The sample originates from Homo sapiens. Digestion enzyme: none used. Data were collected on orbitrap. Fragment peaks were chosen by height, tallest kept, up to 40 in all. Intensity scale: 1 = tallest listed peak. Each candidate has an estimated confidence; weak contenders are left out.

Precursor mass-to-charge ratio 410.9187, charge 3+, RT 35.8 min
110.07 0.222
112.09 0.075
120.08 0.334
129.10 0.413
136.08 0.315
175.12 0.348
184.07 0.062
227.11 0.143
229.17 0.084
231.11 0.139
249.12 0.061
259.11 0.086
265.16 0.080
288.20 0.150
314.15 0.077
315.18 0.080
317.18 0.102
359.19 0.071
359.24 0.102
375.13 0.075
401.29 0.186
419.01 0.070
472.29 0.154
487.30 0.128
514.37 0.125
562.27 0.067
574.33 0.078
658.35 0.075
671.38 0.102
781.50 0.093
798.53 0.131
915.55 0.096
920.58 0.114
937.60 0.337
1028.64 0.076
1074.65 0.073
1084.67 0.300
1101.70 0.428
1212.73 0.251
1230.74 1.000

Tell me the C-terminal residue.
That is arginine (R).

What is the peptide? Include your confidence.
EFRQRIILR
Confidence in the match: confident, 99%

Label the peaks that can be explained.
imm(R-NH3) 112.09, imm(F) 120.08, y1 175.12, a2 249.12, b2-H2O 259.11, y2 288.20, b5²⁺ 359.19, y3 401.29, y4 514.37, y6-NH3 781.50, y6 798.53, y7-NH3 937.60, y8-NH3 1084.67, y8 1101.70, prec 1230.74

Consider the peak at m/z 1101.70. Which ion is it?
m/z 1101.70, ion y8, the last 8 residues (FRQRIILR), charge 1+.

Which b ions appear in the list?
b5.